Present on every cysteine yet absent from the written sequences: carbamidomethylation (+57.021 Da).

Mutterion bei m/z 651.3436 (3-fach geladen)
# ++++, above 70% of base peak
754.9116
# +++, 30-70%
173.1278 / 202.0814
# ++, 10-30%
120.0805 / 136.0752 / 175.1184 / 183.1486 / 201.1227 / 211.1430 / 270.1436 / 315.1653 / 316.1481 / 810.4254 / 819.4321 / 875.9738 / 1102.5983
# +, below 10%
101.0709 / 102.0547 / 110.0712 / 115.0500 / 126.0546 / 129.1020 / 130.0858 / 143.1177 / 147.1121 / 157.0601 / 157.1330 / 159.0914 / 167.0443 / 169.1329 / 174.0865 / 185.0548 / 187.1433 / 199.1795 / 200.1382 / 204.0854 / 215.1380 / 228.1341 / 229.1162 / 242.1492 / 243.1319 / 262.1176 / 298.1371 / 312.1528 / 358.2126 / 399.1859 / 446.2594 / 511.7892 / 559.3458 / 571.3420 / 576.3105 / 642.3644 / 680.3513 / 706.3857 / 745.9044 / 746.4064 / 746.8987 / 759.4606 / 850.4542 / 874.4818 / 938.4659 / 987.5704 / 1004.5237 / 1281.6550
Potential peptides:
1) SNLEPLFESYITNLRR (90%)
Formula: C87H138N24O27 | Monoisotopic mass: 1951.0163 Da | Mass error: -3.8 ppm | Intensity explained: 62% | Protein match: Keratin, type II cuticular Hb4 (KRT84, Q9NSB2) | Species: Homo sapiens | Precursor neutral mass: 1951.009 Da | Order not fixed by the main ion series: S1-N2, L6-F7, S9-R15
Explained peaks: Imm-E at 102.0547, Imm-F at 120.0805, Imm-Y at 136.0752, a2 at 174.0865, y1 at 175.1184, internal-PL-CO at 183.1486, b2-NH3 at 185.0548, internal-IT-CO at 187.1433, internal-NL-CO at 200.1382, b2 at 202.0814, internal-PL at 211.1430, internal-IT at 215.1380, internal-NL at 228.1341, internal-LE at 243.1319, b3-NH3 at 298.1371, b3 at 315.1653, internal-PLF at 358.2126, y8^2 at 511.7892, y9^2 at 576.3105, y5-NH3 at 642.3644, y11^2 at 706.3857, y12-H2O^2 at 745.9044, y12-H2O^2 isotope at 746.4064, y12^2 at 754.9116, y13-H2O^2 at 810.4254, y13^2 at 819.4321, y14^2 at 875.9738, y10-NH3 at 1281.6550
Probably co-isolated: SLDLDSIIAEVK (2+, m/z 651.86): y1 at 147.1121, b2 at 201.1227, b3 at 316.1481, y4 at 446.2594, y5 at 559.3458, y7 at 759.4606, y8 at 874.4818, y9 at 987.5704, y10 at 1102.5983

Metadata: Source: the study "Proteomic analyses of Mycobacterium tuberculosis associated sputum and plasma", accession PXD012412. Species in the dataset: Mycobacterium tuberculosis and Homo sapiens. Recorded for this sample: extract: FASP tryptic digest. The digestion used trypsin. The mass spectrometer used was Q Exactive, with HCD as the fragmentation method.